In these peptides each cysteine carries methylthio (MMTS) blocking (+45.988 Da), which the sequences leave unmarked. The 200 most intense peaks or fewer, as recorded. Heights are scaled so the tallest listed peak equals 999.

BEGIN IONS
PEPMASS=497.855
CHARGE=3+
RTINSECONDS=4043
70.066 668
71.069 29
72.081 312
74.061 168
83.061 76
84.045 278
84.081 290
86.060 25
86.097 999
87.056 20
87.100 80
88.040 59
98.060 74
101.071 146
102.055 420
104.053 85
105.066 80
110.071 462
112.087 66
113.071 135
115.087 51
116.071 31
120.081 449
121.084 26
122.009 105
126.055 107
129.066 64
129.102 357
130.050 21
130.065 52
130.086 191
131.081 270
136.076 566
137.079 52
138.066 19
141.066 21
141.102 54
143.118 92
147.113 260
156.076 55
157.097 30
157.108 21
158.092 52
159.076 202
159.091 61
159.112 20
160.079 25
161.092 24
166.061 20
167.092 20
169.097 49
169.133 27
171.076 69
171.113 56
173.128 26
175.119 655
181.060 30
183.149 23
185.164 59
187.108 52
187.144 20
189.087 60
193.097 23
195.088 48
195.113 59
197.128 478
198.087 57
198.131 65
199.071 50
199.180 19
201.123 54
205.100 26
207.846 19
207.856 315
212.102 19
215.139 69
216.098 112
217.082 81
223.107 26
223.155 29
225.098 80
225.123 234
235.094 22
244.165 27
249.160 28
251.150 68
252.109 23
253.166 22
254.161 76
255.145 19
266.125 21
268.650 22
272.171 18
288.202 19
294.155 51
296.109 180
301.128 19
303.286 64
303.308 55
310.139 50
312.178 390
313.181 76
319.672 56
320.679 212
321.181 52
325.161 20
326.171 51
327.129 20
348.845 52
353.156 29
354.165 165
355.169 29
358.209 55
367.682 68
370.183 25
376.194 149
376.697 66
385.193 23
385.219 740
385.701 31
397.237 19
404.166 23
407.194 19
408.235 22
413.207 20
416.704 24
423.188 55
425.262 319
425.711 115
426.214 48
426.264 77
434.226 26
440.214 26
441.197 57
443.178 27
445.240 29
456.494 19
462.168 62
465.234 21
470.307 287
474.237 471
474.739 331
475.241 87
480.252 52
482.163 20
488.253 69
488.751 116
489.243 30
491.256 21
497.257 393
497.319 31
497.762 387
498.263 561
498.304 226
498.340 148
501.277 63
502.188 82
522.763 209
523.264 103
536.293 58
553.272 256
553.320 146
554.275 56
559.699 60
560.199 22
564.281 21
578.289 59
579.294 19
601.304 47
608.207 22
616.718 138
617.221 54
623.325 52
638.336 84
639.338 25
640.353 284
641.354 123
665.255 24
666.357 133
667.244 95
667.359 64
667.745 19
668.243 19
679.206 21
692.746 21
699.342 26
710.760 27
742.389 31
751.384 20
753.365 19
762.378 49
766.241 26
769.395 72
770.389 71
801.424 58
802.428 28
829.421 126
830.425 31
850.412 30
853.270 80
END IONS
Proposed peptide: ASTGGHQSSCSFCK
Match confidence: 0.90
Modifications: only the fixed ones; Molecular formula: C57H90N18O21S4; Bonds covered: 10 of 13; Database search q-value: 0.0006; Organism: Mus musculus; Measured neutral mass: 1490.543 Da; Order not shown by the fragments: H6-Q7, C10-S11
Identified fragments: 74.06 = y1++ | 84.05 = imm(Q-NH3) | 84.08 = imm(K-NH3) | 101.07 = imm(Q) | 110.07 = imm(H) | 120.08 = imm(F) | 121.08 = imm(F) 13C | 129.10 = y1-H2O | 130.09 = y1-NH3 | 131.08 = a2 | 141.07 = b2-H2O | 147.11 = y1 | 159.08 = b2 | 160.08 = b2 13C | 296.11 = y2 | 443.18 = y3 | 482.16 = y8-H2O++ | 559.70 = y9++ | 560.20 = y9++ 13C | 608.21 = y11-NH3++ | 616.72 = y11++ | 617.22 = y11++ 13C | 667.24 = y12++ | 667.75 = y12++ 13C | 668.24 = y12++ 13C2 | 679.21 = y5 | 710.76 = y13++ | 766.24 = y6 | 853.27 = y7

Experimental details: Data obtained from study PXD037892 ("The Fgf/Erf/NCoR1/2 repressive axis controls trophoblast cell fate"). Sampled organism(s): Mus musculus. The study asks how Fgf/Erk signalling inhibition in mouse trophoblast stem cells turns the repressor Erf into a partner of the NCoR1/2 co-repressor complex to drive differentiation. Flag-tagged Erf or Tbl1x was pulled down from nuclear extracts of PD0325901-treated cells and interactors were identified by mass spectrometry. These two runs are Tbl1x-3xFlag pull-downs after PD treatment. Sample conditions: strain: TSGFP trophoblast stem cell line; material: trophoblast stem cells; genotype: Tbl1x-3xFlag overexpression; treatment: PD0325901; dose: 3 µM; extract: anti-FLAG co-immunoprecipitation of nuclear extract, on-bead digest; method: Q Exactive HF. The protease here was trypsin. How were the ions fragmented? By HCD.